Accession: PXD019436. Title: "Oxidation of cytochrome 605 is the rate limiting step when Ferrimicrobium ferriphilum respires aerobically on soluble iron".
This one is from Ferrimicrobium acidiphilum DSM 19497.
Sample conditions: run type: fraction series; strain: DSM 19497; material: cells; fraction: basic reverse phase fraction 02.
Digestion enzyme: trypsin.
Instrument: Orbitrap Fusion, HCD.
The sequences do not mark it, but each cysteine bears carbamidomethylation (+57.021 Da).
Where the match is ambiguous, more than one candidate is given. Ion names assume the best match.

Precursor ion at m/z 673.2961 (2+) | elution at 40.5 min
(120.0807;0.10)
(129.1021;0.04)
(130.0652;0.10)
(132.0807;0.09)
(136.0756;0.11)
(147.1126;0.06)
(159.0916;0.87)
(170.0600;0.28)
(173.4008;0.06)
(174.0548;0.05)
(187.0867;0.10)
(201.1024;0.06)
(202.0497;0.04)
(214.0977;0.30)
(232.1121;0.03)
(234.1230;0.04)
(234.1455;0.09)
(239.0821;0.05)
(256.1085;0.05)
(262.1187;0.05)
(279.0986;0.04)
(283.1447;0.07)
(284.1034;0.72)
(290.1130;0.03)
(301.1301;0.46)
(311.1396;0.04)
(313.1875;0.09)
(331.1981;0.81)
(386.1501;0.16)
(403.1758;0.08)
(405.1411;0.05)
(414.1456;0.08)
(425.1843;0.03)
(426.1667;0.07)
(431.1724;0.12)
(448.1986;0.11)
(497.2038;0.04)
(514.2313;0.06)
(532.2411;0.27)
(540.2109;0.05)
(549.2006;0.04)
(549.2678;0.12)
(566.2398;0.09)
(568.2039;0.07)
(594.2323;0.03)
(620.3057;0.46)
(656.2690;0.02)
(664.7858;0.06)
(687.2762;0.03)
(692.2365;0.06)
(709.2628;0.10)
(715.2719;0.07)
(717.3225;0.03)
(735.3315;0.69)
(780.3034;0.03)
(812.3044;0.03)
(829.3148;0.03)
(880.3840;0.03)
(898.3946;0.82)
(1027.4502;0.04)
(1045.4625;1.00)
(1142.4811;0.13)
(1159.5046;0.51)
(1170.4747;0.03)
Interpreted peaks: 147.11 y1 +K, 234.15 y2 +S, 331.20 y3 +P, 549.27 y4 +W[+31.9898], 620.31 y5 +A, 735.33 y6 +D, 898.39 y7 +Y, 1045.46 y8 +F, 1159.50 y9 +N, 301.13 b2 +WN, 448.20 b3 +F, 129.10 y1-H2O, 313.19 y3-H2O, 532.24 y4-NH3, 717.32 y6-H2O, 880.38 y7-H2O, 1027.45 y8-H2O, 514.23 y8-H2O++, 1142.48 y9-NH3, 284.10 b2-NH3, 431.17 b3-NH3, 594.23 b4-NH3, 709.26 b5-NH3, 780.30 b6-NH3, 664.79 p-NH3++, 234.12 internal NF-CO, 262.12 internal NF, 279.10 internal YD, 283.14 internal FY-CO, 290.11 internal AW[+31.9898], 311.14 internal FY, 405.14 internal DAW[+31.9898], 425.18 internal NFY, 426.17 internal FYD, 497.20 internal FYDA, 540.21 internal NFYD, 568.20 internal YDAW[+31.9898], 120.08 imm. F, 136.08 imm. Y, 159.09 imm. W
Potential peptides:
1. WNFYDAW[+31.9898]PSK, 0.90
Elemental formula: C65H80N14O18; Calculated mass: 1344.5775 Da; Mass error: +0.1 ppm; Bond coverage: 9 of 9; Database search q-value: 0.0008; Protein: T4-like virus tail tube protein gp19 (FEAC_09130, A0A0D8FVS7); Residues: 122-131; Species: Ferrimicrobium acidiphilum